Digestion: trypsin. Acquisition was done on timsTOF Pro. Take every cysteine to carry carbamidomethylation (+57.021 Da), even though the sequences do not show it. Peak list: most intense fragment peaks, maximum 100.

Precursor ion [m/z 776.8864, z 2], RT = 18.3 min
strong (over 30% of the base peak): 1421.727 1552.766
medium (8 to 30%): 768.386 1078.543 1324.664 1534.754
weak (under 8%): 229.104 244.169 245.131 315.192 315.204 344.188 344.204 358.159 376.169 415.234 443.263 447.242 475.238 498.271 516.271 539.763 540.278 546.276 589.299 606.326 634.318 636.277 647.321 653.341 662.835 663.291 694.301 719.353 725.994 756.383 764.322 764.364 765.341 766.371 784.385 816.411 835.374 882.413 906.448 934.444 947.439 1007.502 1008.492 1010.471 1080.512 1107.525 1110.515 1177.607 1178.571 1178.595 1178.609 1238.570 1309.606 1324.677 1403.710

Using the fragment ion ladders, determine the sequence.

The precursor is at m/z 776.8864, its charge is 2+, and its neutral mass is 1551.758 Da.

Here is the y series, read from the C-terminus and starting from water plus a proton (19.018):
y2 244.169: +225.151 = a gap (could be K + P, in either order)
y3 315.204: +71.035 = A
y4 443.263: +128.059 = Q
y5 606.326: +163.063 = Y
y7 906.448: +300.122 = a gap (could be H + Y, or N + W, in either order)
y8 1007.502: +101.054 = T
y9 1078.543: +71.041 = A
y10 1177.607: +99.064 = V
y11 1324.664: +147.057 = F
y12 1421.727: +97.063 = P
The whole peptide (MH+) lies 131.04 above the last y ion, matching M

The b series goes from the N-terminus, and its starting value is a proton (1.007):
b2 229.104: +228.097 = a gap (could be D + L/I, or E + V, or M + P, or N + N, in either order)
b3 376.169: +147.065 = F
b4 475.238: +99.069 = V
b5 546.276: +71.038 = A
b6 647.321: +101.045 = T
b7 784.385: +137.064 = H
b8 947.439: +163.054 = Y
b9 1110.515: +163.076 = Y
b10 1238.570: +128.055 = Q
b11 1309.606: +71.036 = A
Going from the last b ion to the whole peptide (MH+ minus water): 225.15 = a gap (could be K + P, in either order)

These steps get as far as MPFVATHYYQA<gap 225.151>, leaving the gaps open.

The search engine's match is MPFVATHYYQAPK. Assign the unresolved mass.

The gap of 225.151 is PK, calculated 225.148.
Calculated mass 1551.754 Da; observed 1551.758 Da.

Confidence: 99%
Matched peaks:
244.169 y2
315.204 y3
443.263 y4
606.326 y5
906.448 y7
1007.502 y8
1078.543 y9
539.763 y9(2+)
1177.607 y10
589.299 y10(2+)
1324.664 y11
662.835 y11(2+)
1421.727 y12
229.104 b2
376.169 b3
475.238 b4
546.276 b5
647.321 b6
784.385 b7
947.439 b8
1110.515 b9
1238.570 b10
1309.606 b11
1403.710 y12-H2O
358.159 b3-H2O
766.371 b7-H2O
447.242 a4
756.383 a7
768.386 prec-NH3(2+)
1552.766 prec
245.131 internal-PF
415.234 internal-PFVA
653.341 internal-PFVATH